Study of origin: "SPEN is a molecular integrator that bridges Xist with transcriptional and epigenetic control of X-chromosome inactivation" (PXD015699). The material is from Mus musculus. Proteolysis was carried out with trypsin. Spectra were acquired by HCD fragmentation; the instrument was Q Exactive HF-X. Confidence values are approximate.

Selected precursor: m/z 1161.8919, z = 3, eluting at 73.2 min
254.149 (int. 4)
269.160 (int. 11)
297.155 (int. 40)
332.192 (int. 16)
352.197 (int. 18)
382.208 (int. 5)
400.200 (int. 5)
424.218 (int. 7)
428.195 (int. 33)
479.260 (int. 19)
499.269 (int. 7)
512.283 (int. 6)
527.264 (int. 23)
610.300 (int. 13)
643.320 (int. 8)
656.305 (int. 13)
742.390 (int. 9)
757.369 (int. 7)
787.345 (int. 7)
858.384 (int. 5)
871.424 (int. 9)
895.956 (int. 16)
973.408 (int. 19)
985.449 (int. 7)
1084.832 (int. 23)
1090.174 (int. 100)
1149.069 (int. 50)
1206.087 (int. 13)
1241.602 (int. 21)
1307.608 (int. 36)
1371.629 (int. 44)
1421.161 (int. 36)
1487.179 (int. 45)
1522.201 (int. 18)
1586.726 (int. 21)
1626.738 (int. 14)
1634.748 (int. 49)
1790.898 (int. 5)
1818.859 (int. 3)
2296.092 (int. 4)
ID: SKPGAAMVEMADGYAVDRAITHLNNNFMFGQK
Certainty: 0.90
Formula: C151H235N43O46S3
Error: +0.1 ppm
Explained intensity: 66%
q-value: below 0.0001
Organism: Mus musculus
Measured neutral mass: 3482.654 Da
Order not fixed by the main ion series: S1-K2, P3-A5, G13-D17, R18-N24, G30-K32
Fragment annotation:
297.16	int PGAA
332.19	y_3
352.20	b_4-H2O
424.22	b_5-NH3
428.20	int PGAAM
479.26	y_4
512.28	b_6
527.26	int PGAAMV
610.30	y_5
643.32	b_7
742.39	b_8
757.37	y_6
871.42	b_9
895.96	y_15++
985.45	y_8
1090.17	y_30+++
1206.09	y_21++
1241.60	y_22++
1371.63	y_24++
1421.16	y_25++
1522.20	y_27++
1634.75	y_30++
1790.90	y_15
2296.09	y_20